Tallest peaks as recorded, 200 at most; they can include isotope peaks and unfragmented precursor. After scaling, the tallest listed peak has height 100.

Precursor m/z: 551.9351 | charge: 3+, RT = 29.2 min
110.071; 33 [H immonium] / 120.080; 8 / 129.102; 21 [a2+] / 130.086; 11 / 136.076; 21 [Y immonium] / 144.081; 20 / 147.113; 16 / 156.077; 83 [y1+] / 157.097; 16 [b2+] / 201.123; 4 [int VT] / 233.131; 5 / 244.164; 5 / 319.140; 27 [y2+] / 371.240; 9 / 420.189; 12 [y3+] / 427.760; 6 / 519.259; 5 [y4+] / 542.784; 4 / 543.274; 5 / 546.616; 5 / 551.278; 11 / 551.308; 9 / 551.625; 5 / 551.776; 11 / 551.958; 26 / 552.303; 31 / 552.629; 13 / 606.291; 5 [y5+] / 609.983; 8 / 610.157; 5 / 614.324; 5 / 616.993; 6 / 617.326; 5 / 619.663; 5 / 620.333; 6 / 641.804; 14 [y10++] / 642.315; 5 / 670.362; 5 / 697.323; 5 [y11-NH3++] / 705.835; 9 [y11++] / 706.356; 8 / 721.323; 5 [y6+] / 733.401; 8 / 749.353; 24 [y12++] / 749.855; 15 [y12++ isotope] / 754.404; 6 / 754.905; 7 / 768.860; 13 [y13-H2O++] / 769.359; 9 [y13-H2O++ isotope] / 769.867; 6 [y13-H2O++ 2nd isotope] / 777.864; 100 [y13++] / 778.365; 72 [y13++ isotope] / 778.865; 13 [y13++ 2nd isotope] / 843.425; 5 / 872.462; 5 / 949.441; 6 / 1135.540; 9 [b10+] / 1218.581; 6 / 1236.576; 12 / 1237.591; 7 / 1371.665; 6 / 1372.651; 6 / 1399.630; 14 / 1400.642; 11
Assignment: VGSQYRLEDSVTYH
Reliability: secure
Error: +2.4 ppm | Matched intensity: 59% | Backbone bonds with an ion: 10 of 13 | Protein match: Complement factor B (CFB, P00751) | Organism: Homo sapiens | Precursor neutral mass: 1652.783 Da

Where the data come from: Sampled organism(s): Homo sapiens. Tandem mass spectra were obtained by HCD.